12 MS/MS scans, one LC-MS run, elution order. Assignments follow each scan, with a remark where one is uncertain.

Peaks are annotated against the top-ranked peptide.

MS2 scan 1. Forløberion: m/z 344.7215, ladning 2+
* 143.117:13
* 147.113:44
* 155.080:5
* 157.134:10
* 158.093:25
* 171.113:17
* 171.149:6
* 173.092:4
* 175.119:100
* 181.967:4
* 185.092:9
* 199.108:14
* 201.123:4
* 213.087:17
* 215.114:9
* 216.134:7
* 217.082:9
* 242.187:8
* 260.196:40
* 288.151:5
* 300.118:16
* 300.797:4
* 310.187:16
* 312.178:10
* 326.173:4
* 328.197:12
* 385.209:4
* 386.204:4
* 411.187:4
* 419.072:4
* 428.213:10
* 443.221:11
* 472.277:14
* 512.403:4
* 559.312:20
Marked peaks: -
Match: no reliable match

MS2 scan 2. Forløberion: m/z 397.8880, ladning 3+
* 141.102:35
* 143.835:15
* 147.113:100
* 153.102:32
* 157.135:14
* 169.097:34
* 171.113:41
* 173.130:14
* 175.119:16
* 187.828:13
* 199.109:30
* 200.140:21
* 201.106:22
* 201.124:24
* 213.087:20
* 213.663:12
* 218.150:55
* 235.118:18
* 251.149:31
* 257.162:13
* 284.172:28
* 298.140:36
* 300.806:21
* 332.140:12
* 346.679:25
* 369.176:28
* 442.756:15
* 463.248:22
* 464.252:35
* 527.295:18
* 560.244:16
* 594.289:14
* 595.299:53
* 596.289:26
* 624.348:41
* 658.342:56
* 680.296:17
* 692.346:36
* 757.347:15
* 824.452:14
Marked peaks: -
Match: unknown

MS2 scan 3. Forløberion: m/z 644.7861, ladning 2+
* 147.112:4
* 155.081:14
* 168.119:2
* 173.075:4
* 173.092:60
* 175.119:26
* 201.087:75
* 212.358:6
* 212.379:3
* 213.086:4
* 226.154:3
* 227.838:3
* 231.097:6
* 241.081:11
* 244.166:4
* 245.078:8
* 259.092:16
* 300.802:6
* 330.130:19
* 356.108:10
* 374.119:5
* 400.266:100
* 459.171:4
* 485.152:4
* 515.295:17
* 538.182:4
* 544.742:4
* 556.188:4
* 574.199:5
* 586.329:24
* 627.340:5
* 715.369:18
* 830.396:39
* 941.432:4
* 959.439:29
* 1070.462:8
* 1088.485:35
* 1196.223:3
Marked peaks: -
Match: not identified

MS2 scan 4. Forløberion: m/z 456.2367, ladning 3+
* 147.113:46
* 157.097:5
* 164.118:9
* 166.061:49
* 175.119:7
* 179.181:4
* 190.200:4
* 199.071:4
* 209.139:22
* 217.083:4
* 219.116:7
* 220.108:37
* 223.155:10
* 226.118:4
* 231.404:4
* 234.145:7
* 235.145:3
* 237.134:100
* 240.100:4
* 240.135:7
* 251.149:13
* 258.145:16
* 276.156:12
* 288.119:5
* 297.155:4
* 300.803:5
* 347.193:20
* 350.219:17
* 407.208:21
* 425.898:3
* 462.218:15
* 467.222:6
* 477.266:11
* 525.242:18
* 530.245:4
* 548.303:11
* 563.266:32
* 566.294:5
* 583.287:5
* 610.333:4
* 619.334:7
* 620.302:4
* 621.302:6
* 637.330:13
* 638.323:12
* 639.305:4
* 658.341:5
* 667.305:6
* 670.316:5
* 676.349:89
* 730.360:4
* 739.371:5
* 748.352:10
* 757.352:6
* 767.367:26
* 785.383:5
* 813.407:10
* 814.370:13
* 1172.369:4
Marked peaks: y1+ at 147.113; y2+ at 234.145; y5+ at 477.266; y6+ at 548.303; y7+ at 619.334; b5+ at 620.302
Match: KFQSEQAAGSVSK (0.75); or something else (0.25)
Further peaks fit a co-eluting peptide: VHLTDAEK, charge 2, m/z 456.74; its peaks: b2+ at 237.134; y2+ at 276.156; y3+ at 347.193; b3+ at 350.219; y4+ at 462.218; y5+ at 563.266; b5+ at 566.294; b6+ at 637.330; y6+ at 676.349; y7+ at 813.407

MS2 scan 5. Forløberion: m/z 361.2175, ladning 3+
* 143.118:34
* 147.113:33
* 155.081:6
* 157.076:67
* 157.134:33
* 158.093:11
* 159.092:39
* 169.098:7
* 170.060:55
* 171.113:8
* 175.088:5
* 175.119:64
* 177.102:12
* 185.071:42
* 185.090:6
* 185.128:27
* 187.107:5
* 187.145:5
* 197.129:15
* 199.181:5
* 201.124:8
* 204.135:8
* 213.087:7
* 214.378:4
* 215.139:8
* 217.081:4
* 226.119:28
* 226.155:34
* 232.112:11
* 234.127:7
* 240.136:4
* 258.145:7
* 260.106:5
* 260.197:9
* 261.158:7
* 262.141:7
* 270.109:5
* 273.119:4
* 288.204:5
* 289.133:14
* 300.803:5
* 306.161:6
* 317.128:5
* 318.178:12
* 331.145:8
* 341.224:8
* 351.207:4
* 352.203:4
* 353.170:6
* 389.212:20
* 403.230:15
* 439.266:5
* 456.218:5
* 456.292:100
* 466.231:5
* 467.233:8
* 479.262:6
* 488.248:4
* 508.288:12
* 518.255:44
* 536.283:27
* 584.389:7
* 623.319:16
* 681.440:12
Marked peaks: y1+ at 175.119; y2+ at 288.204; y4+ at 456.292; y5+ at 584.389; y6+ at 681.440; y6++ at 341.224; b2+ at 185.128; y1-NH3+ at 158.093; y4-NH3+ at 439.266; b8-NH3++ at 389.212; a2+ at 157.134
Match: LATDPKPAIR (0.90)
Monoisotopic mass: 1080.6291 Da
Explained intensity: 29%
Residues the ladder does not order: L1-A2, T3-D4, P7-A8

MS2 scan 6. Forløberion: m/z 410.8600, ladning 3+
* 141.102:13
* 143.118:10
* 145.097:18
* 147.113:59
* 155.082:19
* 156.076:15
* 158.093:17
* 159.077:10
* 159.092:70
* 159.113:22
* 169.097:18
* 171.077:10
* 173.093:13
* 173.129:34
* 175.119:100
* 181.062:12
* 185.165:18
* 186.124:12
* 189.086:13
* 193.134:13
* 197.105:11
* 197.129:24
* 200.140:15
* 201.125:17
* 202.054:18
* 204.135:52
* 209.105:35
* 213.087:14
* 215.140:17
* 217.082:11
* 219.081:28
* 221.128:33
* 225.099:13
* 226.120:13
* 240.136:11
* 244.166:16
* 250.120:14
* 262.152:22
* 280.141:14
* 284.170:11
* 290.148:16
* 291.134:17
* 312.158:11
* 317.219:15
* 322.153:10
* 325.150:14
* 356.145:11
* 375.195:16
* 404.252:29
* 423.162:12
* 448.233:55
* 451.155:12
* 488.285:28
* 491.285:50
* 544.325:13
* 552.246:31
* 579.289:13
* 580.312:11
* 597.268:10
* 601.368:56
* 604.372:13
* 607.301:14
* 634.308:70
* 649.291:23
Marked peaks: y1+ at 175.119; y2+ at 262.152; y3+ at 448.233; y4+ at 634.308; y7+++ at 325.150; b5+ at 597.268; y1-NH3+ at 158.093; b2-H2O+ at 240.136; b3-NH3+ at 356.145; imm W at 159.092
Match: KEDSHWWSR (0.65); or something else (0.35)

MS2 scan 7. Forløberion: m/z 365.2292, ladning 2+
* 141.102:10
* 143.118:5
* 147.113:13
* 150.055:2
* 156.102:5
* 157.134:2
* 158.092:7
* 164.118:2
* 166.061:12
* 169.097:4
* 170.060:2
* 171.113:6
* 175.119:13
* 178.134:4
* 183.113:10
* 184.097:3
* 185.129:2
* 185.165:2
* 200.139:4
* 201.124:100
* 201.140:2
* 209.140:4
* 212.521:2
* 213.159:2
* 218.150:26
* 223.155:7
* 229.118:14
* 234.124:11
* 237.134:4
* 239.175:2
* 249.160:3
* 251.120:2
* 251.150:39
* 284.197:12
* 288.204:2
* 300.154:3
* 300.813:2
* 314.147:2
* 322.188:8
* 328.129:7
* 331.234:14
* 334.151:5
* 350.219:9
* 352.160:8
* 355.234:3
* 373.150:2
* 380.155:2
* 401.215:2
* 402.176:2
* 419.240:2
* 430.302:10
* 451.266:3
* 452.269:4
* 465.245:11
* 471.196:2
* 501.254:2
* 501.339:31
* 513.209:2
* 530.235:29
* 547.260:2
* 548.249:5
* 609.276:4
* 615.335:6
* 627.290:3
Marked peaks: y1+ at 147.113; y2+ at 218.150; y3+ at 331.234; y4+ at 430.302; y5+ at 501.339; b2+ at 229.118; b3+ at 300.154; y2-H2O+ at 200.139; a2+ at 201.124; internal-AV-CO at 143.118; internal-LA-CO at 157.134; internal-AV at 171.113; internal-LA at 185.129; internal-VI-CO at 185.165; internal-VI at 213.159; internal-LAV at 284.197; internal-AVIA at 355.234
Match: DLAVIAK (0.65); or something else (0.35)

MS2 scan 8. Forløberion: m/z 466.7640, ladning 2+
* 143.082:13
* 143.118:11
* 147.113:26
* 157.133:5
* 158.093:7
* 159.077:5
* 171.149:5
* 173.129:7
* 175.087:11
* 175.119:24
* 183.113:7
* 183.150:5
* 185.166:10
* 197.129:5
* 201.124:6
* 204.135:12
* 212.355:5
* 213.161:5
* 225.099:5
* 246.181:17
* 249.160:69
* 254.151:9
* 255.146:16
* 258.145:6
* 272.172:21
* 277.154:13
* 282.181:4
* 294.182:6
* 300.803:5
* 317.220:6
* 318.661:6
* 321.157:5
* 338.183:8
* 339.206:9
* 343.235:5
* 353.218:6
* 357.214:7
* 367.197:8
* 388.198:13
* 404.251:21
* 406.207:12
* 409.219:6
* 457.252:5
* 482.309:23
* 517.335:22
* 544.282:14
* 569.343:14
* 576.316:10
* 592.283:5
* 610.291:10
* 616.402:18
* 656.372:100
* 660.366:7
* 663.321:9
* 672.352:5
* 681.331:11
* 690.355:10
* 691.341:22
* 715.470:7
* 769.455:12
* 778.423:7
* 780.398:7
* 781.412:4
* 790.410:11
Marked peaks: y1+ at 175.119; y2+ at 272.172; y4+ at 482.309; y5+ at 569.343; y6+ at 656.372; y7+ at 769.455; b2+ at 277.154; y1-NH3+ at 158.093; y2-NH3+ at 255.146; a2+ at 249.160
Match: YLSSPIPR (0.95)
Monoisotopic mass: 931.5127 Da
Explained intensity: 38%
Residues the ladder does not order: P5-I6
Further peaks fit a co-eluting peptide: LSHANSAVVLSAVK, charge 3, m/z 465.94; its peaks: y1+ at 147.113; b2+ at 201.124; y2+ at 246.181; y3+ at 317.220; b3+ at 338.183; y4+ at 404.251; b4+ at 409.219; y5+ at 517.335; b6+ at 610.291; y6+ at 616.402; b7+ at 681.331; y7+ at 715.470; b8+ at 780.398

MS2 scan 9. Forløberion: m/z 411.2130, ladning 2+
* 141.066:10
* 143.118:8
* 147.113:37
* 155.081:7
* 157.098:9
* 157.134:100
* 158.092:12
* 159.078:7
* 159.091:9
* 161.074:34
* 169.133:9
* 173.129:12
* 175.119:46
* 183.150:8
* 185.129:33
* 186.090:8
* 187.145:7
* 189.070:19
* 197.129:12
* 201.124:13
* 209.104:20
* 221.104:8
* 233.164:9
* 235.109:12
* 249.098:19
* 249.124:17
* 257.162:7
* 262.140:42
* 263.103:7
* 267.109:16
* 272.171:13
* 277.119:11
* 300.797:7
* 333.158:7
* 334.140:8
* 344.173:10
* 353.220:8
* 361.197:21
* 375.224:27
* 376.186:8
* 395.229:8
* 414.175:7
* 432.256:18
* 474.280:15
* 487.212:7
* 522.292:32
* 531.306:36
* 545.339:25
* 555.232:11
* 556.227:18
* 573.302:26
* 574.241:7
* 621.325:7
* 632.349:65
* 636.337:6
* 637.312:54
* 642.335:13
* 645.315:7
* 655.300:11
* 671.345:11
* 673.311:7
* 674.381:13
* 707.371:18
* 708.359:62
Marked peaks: -
Match: unknown

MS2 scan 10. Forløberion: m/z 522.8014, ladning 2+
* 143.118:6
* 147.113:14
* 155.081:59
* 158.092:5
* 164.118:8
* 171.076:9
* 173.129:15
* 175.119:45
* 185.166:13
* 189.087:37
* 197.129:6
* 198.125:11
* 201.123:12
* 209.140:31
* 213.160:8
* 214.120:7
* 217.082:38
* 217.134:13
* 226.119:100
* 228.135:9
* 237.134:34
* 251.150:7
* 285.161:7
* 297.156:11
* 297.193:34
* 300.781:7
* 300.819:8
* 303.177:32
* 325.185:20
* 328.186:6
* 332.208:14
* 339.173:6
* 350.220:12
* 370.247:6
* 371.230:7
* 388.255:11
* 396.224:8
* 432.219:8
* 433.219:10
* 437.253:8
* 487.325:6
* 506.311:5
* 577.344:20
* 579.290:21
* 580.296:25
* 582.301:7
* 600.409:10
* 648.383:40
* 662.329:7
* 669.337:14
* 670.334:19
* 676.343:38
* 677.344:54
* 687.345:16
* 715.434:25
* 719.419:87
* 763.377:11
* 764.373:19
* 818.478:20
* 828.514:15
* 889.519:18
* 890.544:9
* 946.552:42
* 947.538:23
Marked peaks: y1+ at 147.113; y3+ at 388.255; y4+ at 487.325; y5+ at 600.409; y6+ at 715.434; y7+ at 828.514; b2+ at 217.082; y3-H2O+ at 370.247; y3-NH3+ at 371.230; a2+ at 189.087
Match: SEIDLVQIK (0.90)
Monoisotopic mass: 1043.5863 Da
Explained intensity: 13%
Protein's organism: Rattus norvegicus
Residues the ladder does not order: S1-E2, Q7-I8
Further peaks fit a co-eluting peptide: HVISYSLSPFEQR, charge 3, m/z 521.60; its peaks: y1+ at 175.119; b2+ at 237.134; y2+ at 303.177; b3+ at 350.220; y3+ at 432.219; b4+ at 437.253; y4+ at 579.290; y5+ at 676.343; b6+ at 687.345; y6+ at 763.377

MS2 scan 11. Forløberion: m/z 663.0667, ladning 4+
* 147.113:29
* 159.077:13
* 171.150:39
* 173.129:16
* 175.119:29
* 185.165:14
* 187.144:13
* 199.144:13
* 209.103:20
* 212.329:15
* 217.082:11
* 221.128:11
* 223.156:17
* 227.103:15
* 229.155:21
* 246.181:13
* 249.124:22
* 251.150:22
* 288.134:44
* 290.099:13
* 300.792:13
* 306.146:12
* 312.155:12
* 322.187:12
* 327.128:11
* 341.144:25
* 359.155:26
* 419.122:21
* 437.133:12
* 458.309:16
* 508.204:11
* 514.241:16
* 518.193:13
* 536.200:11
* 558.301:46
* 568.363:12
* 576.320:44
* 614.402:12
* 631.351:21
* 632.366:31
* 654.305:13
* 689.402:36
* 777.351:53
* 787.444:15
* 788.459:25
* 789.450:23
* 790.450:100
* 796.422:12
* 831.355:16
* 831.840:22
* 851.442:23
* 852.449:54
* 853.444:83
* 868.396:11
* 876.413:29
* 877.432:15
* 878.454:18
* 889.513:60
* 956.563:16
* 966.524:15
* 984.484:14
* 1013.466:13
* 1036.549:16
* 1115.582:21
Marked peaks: -
Match: no peptide assigned

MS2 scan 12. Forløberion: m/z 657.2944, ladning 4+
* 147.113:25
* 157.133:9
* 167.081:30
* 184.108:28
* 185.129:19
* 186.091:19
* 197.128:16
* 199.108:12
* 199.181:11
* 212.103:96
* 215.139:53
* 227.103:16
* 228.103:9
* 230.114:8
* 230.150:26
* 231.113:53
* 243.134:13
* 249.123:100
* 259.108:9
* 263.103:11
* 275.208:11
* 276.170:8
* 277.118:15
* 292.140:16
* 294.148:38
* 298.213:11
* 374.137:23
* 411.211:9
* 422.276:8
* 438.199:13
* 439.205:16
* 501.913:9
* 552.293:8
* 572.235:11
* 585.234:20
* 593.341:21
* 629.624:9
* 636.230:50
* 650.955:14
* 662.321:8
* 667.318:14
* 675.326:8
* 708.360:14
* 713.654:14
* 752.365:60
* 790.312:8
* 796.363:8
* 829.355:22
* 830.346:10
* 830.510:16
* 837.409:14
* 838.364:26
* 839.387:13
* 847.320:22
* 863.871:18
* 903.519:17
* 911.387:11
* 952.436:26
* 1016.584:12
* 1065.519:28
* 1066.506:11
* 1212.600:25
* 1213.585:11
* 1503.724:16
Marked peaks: -
Match: unknown

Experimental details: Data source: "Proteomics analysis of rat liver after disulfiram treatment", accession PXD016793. Sampled organism(s): Rattus norvegicus. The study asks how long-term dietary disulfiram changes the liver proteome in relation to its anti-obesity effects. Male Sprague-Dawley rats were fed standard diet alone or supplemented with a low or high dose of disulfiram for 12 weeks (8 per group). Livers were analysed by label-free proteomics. Conditions of this sample: strain: Sprague-Dawley; material: liver; treatment: none (standard diet alone); dose: 0 mg/kg body weight; medium: standard diet; time: 12 weeks. Proteins were cut into peptides with trypsin. Run on Q Exactive, fragmented with HCD.